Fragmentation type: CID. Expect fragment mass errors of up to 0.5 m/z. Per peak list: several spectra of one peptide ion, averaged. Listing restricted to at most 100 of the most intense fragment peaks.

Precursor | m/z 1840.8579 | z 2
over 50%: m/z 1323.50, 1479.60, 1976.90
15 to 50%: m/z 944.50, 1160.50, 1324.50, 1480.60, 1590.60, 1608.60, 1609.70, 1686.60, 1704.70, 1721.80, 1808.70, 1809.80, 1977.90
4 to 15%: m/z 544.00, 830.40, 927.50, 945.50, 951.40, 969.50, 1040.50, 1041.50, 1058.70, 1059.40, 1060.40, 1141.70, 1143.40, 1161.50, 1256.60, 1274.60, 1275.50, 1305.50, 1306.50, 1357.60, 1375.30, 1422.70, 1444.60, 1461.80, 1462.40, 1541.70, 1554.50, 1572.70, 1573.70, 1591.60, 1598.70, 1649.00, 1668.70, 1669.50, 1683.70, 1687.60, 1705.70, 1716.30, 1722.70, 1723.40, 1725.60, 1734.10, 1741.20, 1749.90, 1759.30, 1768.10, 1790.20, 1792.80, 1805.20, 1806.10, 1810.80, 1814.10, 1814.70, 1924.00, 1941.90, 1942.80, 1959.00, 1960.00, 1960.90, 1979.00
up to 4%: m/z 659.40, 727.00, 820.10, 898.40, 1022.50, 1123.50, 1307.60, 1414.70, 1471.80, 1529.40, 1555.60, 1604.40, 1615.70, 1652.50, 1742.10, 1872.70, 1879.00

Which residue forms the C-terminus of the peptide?
K, lysine.

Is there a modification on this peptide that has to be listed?
Modifications to report: none.

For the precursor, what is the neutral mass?
Result 3679.701 Da; calc: (m/z − 1.00728) × 2.

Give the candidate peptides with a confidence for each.
1. LTGITLSTEAATDTGGTNPASIEGVYTDNGNDYYAK, near certain

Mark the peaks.
659.40 is y5+, 830.40 is y7+ +GN, 944.50 is y8+ +N, 1059.40 is y9+ +D, 1160.50 is y10+ +T, 1323.50 is y11+ +Y, 1422.70 is y12+ +V, 1479.60 is y13+ +G, 1608.60 is y14+ +E, 1721.80 is y15+ +I, 1808.70 is y16+ +S, 1976.90 is y18+ +PA, 1541.70 is y30++, 1058.70 is b11+, 1274.60 is b13+ +TD, 1872.70 is b20+, 1960.00 is b21+ +S, 1143.40 is y10-NH3+, 1305.50 is y11-H2O+, 1306.50 is y11-NH3+, 898.40 is b9-H2O+, 969.50 is b10-H2O+, 1040.50 is b11-H2O+, 1141.70 is b12-H2O+, 1256.60 is b13-H2O+, 1357.60 is b14-H2O+, 1414.70 is b15-H2O+, 1471.80 is b16-H2O+, 1572.70 is b17-H2O+, 1686.60 is b18-H2O+, 1941.90 is b21-H2O+, 1461.80 is a16+, 1590.60 is b17+ or y14-H2O+, 1704.70 is b18+ or y15-NH3+, 945.50 is y8+ iso1, 1041.50 is b11-H2O+ iso1, 1060.40 is y9+ iso1, 1161.50 is y10+ iso1, 1275.50 is b13+ iso1, 1307.60 is y11-NH3+ iso1, 1324.50 is y11+ iso1, 1480.60 is y13+ iso1, 1573.70 is b17-H2O+ iso1, 1609.70 is y14+ iso1, 1687.60 is b18-H2O+ iso1, 1722.70 is y15+ iso1, 1809.80 is y16+ iso1, 1960.90 is b21+ iso1, 1977.90 is y18+ iso1